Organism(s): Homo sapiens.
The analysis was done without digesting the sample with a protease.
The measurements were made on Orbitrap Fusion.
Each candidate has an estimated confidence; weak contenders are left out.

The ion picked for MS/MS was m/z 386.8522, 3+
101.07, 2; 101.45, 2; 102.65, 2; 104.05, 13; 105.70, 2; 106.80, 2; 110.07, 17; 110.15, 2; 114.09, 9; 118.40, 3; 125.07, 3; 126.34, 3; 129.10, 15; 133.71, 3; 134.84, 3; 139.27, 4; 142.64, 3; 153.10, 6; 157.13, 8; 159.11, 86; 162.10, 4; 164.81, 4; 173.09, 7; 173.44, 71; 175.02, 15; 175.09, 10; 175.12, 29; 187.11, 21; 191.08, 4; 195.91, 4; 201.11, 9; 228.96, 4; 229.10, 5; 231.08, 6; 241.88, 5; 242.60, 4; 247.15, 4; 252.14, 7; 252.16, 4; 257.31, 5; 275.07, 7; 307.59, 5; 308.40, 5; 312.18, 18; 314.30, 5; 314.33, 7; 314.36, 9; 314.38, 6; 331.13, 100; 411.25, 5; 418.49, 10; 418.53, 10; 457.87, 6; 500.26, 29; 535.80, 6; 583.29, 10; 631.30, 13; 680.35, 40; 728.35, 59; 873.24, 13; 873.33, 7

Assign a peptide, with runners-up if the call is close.
SVM[Oxidation]PPMSTHR (firm, 99%)

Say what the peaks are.
104.05 -> immonium M, 110.07 -> immonium H, 159.11 -> a2, 175.12 -> y1, 187.11 -> b2, 312.18 -> y2, 500.26 -> y4, 631.30 -> y5, 728.35 -> y6

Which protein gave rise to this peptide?
Kelch-like protein 5 (KLHL5, Q96PQ7), residues 542 to 551.

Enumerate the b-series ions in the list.
b2.